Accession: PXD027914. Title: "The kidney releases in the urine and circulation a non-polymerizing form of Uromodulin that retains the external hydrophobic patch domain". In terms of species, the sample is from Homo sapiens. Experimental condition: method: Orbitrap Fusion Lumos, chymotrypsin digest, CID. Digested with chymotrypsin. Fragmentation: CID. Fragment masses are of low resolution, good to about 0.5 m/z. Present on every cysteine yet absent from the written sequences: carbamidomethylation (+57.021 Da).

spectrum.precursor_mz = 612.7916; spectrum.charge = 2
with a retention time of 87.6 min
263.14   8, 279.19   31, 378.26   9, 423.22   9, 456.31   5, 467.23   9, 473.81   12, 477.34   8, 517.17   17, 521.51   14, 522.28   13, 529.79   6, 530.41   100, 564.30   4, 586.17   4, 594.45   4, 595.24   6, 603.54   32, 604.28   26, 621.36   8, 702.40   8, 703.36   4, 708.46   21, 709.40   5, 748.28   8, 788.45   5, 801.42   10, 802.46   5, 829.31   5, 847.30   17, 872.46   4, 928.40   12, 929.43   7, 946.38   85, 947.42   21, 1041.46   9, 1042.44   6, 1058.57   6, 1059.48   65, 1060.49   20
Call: SADDQSGSVVIF 0.99
Formula: C52H81N13O21
Calculated mass: 1223.5670 Da
Error: +1.3 ppm
Explained intensity: 59%
Neutral mass: 1223.569 Da
Labelled peaks:
* 279.19 = y2
* 378.26 = y3
* 477.34 = y4
* 564.30 = y5
* 621.36 = y6
* 708.46 = y7
* 517.17 = b5
* 748.28 = b8
* 847.30 = b9
* 946.38 = b10
* 1059.48 = b11
* 586.17 = b6-H2O
* 829.31 = b9-H2O
* 928.40 = b10-H2O
* 1041.46 = b11-H2O
* 603.54 = precursor-H2O^2
* 709.40 = y7 iso1
* 947.42 = b10 iso1
* 1060.49 = b11 iso1